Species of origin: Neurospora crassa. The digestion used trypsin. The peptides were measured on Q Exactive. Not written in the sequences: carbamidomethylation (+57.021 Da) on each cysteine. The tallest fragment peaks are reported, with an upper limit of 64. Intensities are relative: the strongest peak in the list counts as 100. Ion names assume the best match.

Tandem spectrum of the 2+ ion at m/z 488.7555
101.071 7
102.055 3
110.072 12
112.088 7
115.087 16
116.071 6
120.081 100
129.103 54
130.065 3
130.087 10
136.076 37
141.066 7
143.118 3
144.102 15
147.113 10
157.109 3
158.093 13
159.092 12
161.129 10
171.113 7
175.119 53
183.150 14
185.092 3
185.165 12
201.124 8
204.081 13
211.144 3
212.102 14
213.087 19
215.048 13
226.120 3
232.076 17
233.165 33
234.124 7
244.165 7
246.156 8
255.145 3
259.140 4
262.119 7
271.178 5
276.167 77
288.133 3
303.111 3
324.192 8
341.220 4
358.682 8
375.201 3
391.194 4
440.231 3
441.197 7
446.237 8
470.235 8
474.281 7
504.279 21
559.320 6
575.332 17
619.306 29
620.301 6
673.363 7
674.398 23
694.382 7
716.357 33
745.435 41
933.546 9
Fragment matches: 175.119 -> y1 | 474.281 -> y3 | 575.332 -> y4 | 674.398 -> y5 | 745.435 -> y6 | 232.076 -> b2 | 303.111 -> b3 | 157.109 -> y1-H2O | 158.093 -> y1-NH3 | 271.178 -> y2-NH3 | 204.081 -> a2 | 112.088 -> imm(R-NH3) | 159.092 -> imm(W)
Proposed sequence: ACAVTWLR
Match probability: 0.99
Next best: none close
Monoisotopic mass: 975.4960 Da | Precursor mass error: +0.4 ppm | Intensity explained: 23% | Backbone bonds with an ion: 5 of 7 | From protein: DUF1760-domain-containing protein (NCU00295, Q7RZR9) | Taxon: Neurospora crassa